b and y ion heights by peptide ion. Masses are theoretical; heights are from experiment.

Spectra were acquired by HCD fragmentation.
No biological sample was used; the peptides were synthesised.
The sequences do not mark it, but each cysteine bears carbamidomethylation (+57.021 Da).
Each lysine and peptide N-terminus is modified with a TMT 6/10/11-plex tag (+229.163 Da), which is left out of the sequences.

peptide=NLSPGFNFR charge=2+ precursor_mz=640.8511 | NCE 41
175.119(60) "y1"
322.187(14) "y2"
344.213(100) "b1"
369.190(1) "y6^2+"
436.230(6) "y3"
457.297(51) "b2"
544.329(77) "b3"
583.299(5) "y4"
640.320(5) "y5"
698.403(46) "b5"
737.373(34) "y6"
824.405(20) "y7"
845.472(10) "b6"
937.489(12) "y8"
959.515(9) "b7"

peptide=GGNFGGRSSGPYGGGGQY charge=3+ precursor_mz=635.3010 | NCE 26
182.081(38) "y1"
310.140(7) "y2"
367.161(2) "y3"
424.183(2) "y4"
438.238(5) "b7^2+"
458.256(6) "b3"
481.204(2) "y5"
481.754(4) "b8^2+"
525.270(11) "b9^2+"
538.226(7) "y6"
553.781(33) "b10^2+"
602.307(8) "b11^2+"
605.324(2) "b4"
683.839(100) "b12^2+"
712.349(55) "b13^2+"
740.860(51) "b14^2+"
769.371(60) "b15^2+"
797.882(53) "b16^2+"
861.911(66) "b17^2+"

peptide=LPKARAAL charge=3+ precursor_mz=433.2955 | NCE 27
132.102(34) "y1"
203.139(19) "y2"
274.176(2) "y3"
343.254(40) "b1"
399.286(38) "b3^2+"
430.277(1) "y4"
434.805(15) "b4^2+"
478.316(100) "y7^2+"
501.314(1) "y5"
548.374(2) "b6^2+"
955.625(1) "y7"

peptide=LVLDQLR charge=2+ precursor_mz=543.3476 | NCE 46
175.119(100) "y1"
288.203(16) "y2"
343.254(80) "b1"
416.262(84) "y3"
442.323(87) "b2"
531.289(8) "y4"
555.407(33) "b3"
644.373(10) "y5"
670.434(83) "b4"
743.441(13) "y6"
798.492(9) "b5"

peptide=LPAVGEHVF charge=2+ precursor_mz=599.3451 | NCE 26
265.155(2) "y2"
343.254(5) "b1"
402.214(4) "y3"
467.271(100) "b7^2+"
511.344(2) "b3"
516.806(48) "b8^2+"
588.278(1) "y5"
610.413(4) "b4"
667.434(2) "b5"
796.477(24) "b6"
855.436(4) "y8"
933.536(3) "b7"

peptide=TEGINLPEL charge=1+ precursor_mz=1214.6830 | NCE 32
331.218(7) "b1"
358.197(8) "y3"
460.260(15) "b2"
471.281(1) "y4"
517.282(22) "b3"
630.366(29) "b4"
744.409(100) "b5"
857.493(61) "b6"
954.546(2) "b7"
1083.588(7) "b8"